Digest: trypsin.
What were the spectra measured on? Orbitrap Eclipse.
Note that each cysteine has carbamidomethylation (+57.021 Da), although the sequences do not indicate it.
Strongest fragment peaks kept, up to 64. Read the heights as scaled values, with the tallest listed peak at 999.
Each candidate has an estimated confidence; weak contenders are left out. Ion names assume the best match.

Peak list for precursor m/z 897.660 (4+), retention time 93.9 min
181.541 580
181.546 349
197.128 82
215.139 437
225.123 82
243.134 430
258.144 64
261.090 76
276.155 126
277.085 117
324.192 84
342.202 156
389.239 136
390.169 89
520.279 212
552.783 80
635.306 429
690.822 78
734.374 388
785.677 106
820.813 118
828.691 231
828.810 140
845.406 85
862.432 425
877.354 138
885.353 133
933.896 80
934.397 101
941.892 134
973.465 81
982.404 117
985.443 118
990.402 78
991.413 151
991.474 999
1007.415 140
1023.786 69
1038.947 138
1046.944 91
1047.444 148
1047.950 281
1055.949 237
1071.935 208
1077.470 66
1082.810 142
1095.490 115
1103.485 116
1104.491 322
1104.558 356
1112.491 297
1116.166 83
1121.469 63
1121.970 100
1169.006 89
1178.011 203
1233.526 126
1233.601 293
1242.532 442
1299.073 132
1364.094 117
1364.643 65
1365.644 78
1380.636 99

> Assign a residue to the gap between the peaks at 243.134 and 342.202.
Between the peaks lies a gap of 99.068, matching valine (V), for which the residue mass is 99.068.

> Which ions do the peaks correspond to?
197.128 int(VP) | 215.139 a2 | 225.123 b2-H2O | 243.134 b2 | 258.144 y2-H2O | 276.155 y2 | 277.085 int(M[Oxidation]E) | 324.192 b3-H2O | 342.202 b3 | 389.239 y3 | 390.169 int(LM[Oxidation]E) | 520.279 y4 | 552.783 y9²⁺ | 635.306 y5 | 690.822 y11²⁺ | 734.374 y6 | 785.677 b20³⁺ | 828.691 b21³⁺ | 845.406 y7-NH3 | 862.432 y7 | 933.896 b16²⁺ | 934.397 b16²⁺ iso1 | 973.465 y8-H2O | 982.404 b17-H2O²⁺ | 991.413 b17²⁺ | 991.474 y8 | 1038.947 b18-H2O²⁺ | 1047.950 b18²⁺ | 1082.810 y27³⁺ | 1095.490 b19-H2O²⁺ | 1104.491 b19²⁺ | 1104.558 y9 | 1169.006 b20-H2O²⁺ | 1178.011 b20²⁺ | 1233.526 b21-H2O²⁺ | 1233.601 y10 | 1242.532 b21²⁺ | 1299.073 b22²⁺ | 1380.636 y11

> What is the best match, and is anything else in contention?
1. EIVPYNMAHNAEHEACDLLM[Oxidation]EIEQVDMLEK [good, 85%]
2. EIVPYNM[Oxidation]AHNAEHEACDLLMEIEQVDMLEK [speculative, 10%]
Too few site-determining ions to place the modification firmly.

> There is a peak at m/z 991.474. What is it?
It is y8 at m/z 991.474: the last 8 residues (EQVDMLEK), charge 1+.

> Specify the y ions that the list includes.
y2, y3, y4, y5, y6, y7, y8, y9, y10, y11 and y27.

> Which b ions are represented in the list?
b2, b3, b16, b17, b18, b19, b20, b21 and b22.